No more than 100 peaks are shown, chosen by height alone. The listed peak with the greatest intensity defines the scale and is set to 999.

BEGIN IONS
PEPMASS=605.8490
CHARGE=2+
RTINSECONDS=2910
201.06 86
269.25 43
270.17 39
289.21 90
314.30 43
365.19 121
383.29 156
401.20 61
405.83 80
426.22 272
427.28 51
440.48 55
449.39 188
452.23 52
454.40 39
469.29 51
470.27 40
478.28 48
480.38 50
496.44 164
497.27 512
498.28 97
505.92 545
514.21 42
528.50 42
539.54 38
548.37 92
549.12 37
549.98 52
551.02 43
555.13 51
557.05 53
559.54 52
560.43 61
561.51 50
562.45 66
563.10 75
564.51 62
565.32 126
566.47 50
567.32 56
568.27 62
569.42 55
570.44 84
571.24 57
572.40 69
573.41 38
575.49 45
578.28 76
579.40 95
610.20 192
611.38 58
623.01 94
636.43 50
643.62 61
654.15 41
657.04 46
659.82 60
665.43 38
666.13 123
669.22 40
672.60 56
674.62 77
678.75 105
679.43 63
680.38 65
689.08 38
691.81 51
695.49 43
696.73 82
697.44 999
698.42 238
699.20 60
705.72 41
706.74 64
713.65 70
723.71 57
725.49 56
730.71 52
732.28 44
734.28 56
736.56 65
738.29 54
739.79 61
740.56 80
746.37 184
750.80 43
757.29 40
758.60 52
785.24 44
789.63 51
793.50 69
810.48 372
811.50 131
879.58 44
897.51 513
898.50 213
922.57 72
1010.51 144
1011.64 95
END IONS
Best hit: SLLSLSLAHNR
Match confidence: 0.99
Chemical formula: C52H91N17O16 | Calculated mass: 1209.6830 Da | Precursor mass error: +0.4 ppm | Bonds covered: 7 of 10 | Source protein: Leucine rich repeat containing 71 (LRRC71, A0A8V1AFY7) | Protein's organism: Gallus gallus | Order not fixed by the main ion series: S1-L2, S6-L7, N10-R11
Peak assignments: b2 at 201.06, y2 at 289.21, b3 at 314.30, b4-H2O at 383.29, b4 at 401.20, y7++ at 405.83, y3 at 426.22, y3 isotope at 427.28, y8++ at 449.39, y4 at 497.27, y4 isotope at 498.28, y9++ at 505.92, y6-H2O at 679.43, y6-NH3 at 680.38, y6 at 697.44, y6 isotope at 698.42, y7 at 810.48, y7 isotope at 811.50, y8-H2O at 879.58, y8 at 897.51, y8 isotope at 898.50, b9 at 922.57, y9 at 1010.51, y9 isotope at 1011.64

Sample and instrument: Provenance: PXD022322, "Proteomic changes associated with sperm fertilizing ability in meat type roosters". The sample was taken from Gallus gallus. Experimental condition: material: spermatozoa. Digestion: trypsin. The spectra were recorded on LTQ Orbitrap Velos. Fragment m/z values are accurate only to about 0.5.